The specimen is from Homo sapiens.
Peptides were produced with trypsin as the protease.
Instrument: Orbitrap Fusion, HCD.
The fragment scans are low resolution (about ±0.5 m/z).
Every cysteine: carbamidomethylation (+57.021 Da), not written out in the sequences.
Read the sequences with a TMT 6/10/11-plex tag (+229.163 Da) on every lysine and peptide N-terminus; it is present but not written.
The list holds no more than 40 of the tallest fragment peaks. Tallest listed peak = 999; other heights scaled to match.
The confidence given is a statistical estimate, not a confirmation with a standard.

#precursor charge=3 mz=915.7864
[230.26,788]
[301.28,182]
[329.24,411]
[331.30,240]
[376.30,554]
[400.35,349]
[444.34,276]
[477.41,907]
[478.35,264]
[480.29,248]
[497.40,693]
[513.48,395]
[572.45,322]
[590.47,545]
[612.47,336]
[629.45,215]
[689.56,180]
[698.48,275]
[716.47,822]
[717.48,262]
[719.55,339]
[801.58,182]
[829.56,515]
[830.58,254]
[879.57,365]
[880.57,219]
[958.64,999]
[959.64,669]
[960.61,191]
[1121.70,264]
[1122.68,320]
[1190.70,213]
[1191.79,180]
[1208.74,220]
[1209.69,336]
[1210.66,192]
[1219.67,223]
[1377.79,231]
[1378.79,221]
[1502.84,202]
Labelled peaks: 376.30 (y1), 477.41 (y2), 590.47 (y3), 719.55 (y4), 879.57 (y5), 1122.68 (y7), 1209.69 (y8), 1377.79 (y10), 689.56 (y10 2+), 331.30 (b1), 444.34 (b2), 572.45 (b3), 629.45 (b4), 716.47 (b5), 829.56 (b6), 958.64 (b7), 1121.70 (b8), 1208.74 (b9), 612.47 (b4-NH3), 698.48 (b5-H2O), 1190.70 (b9-H2O), 801.58 (a6), 478.35 (y2 M+1), 717.48 (b5 M+1), 830.58 (b6 M+1), 880.57 (y5 M+1), 959.64 (b7 M+1), 1191.79 (b9-H2O M+1), 1210.66 (y8 M+1), 1378.79 (y10 M+1)
Likeliest peptide: TIQGSIEYSCPASNECEITK
Confidence in the match: almost certain, 99%
Other contenders: none
Modifications: only the fixed ones; Elemental formula: C110[13C]8H191N27[15N]2O41S2; Precursor mass error: -1.1 ppm; Share of listed intensity explained: 75%; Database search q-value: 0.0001; Neutral mass: 2744.337 Da; Residues the ladder does not order: P11-A12, N14-E15